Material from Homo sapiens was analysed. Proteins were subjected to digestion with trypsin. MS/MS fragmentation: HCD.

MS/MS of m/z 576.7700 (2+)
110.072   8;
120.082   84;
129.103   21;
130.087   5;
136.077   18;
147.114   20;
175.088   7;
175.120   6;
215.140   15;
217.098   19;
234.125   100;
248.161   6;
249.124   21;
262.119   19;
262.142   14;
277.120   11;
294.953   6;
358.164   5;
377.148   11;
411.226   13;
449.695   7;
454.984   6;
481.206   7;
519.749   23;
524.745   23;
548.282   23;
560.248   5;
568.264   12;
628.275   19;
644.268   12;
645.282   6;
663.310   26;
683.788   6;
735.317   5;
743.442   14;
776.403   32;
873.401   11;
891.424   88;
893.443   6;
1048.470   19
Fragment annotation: H immonium at 110.07; F immonium at 120.08; y1-H2O at 129.10; y1-NH3 at 130.09; Y immonium at 136.08; y1 at 147.11; a2 at 234.13; y2 at 248.16; b2 at 262.12; b3 at 377.15; y3 at 411.23; internal-DIN[Deamidated]H at 481.21; y8++ at 519.75; y4 at 548.28; prec-NH3++ at 568.26; y5 at 663.31; y6 at 776.40; y7-H2O at 873.40; y7 at 891.42
Leading candidate: NFDIN[Deamidated]HYTK, probability 99%
Formula: C52H73N13O17; Error: +0.6 ppm; Share of listed intensity explained: 69%; Cleavages seen: 8 of 8; Organism: Homo sapiens; Precursor neutral mass: 1151.525 Da; Residues the ladder does not order: none